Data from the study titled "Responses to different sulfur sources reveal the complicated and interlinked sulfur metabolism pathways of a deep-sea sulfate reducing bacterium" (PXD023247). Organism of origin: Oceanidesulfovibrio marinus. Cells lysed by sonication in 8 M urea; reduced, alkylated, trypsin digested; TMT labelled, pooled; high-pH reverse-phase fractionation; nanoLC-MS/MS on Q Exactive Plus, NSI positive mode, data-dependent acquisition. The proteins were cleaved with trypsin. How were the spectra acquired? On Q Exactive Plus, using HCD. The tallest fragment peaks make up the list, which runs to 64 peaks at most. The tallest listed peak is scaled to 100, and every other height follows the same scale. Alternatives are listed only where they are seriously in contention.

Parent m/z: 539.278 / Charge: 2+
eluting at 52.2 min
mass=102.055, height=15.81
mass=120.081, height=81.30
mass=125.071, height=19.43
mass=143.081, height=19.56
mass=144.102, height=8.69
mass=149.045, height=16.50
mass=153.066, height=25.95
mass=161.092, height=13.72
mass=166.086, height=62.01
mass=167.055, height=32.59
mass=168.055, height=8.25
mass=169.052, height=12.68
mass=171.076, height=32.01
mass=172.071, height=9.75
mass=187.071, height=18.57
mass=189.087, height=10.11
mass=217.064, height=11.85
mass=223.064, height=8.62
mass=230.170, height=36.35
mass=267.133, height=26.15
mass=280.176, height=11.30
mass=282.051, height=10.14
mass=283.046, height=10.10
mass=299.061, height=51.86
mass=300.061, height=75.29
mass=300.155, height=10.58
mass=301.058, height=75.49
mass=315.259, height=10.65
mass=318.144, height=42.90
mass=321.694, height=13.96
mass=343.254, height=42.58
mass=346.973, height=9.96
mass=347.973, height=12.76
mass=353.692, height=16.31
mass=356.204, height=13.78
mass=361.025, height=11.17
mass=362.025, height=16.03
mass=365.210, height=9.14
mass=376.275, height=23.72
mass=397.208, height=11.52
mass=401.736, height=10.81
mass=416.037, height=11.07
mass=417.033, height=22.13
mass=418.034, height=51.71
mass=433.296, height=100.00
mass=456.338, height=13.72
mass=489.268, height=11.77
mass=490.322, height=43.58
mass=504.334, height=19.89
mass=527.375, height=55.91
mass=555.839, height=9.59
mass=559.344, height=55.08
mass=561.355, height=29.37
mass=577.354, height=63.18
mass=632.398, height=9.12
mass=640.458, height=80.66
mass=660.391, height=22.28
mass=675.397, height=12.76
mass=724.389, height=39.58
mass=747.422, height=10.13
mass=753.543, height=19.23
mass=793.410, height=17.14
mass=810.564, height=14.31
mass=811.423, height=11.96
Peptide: [TMT6plex]-IFSM[Oxidation]STF (confidence 0.99)
Mods: a TMT 6/10/11-plex tag on the N-terminus and oxidation on M4
Theoretical neutral mass: 1076.5415 Da
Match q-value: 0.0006
Species: Oceanidesulfovibrio marinus
Neutral mass: 1076.541 Da
Fragment ions: 120.081 imm F; 166.086 y(1)+; 230.170 tag ion; 267.133 y(2)+; 315.259 a(1)+; 343.254 b(1)+; 490.322 b(2)+; 559.344 b(3)-H2O+; 577.354 b(3)+; 660.391 b(4)-CH4SO+; 724.389 b(4)+; 747.422 b(5)-CH4SO+; 793.410 b(5)-H2O+; 811.423 b(5)+